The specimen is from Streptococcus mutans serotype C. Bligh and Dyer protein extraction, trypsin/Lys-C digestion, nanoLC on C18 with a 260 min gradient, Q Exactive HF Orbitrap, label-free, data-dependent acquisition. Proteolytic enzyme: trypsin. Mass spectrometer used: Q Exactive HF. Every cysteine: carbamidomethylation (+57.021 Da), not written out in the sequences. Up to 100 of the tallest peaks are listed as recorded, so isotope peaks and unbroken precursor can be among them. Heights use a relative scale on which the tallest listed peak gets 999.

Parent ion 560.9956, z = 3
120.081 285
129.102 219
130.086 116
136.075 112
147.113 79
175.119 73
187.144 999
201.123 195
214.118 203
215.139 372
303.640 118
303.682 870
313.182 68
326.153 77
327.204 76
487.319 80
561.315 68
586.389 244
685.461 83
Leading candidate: TILPPMTNQVVNLIK (prob. 90%)
PTMs: none | Elemental formula: C76H133N19O21S | Calculated mass: 1679.9644 Da | Precursor error: +0.3 ppm | Matched intensity: 59% | Backbone bonds with an ion: 6 of 14 | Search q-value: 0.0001 | Protein match: Amino acid ABC transporter permease (IGS65_001105, A0AAX1K3L1) | Organism: Streptococcus mutans
Peaks accounted for: y1-H2O+ = 129.102, y1-NH3+ = 130.086, y1+ = 147.113, y3++ = 187.144, VN internal = 214.118, b2+ = 215.139, PPM internal = 326.153, QVV internal = 327.204, y4+ = 487.319, y5+ = 586.389, y6+ = 685.461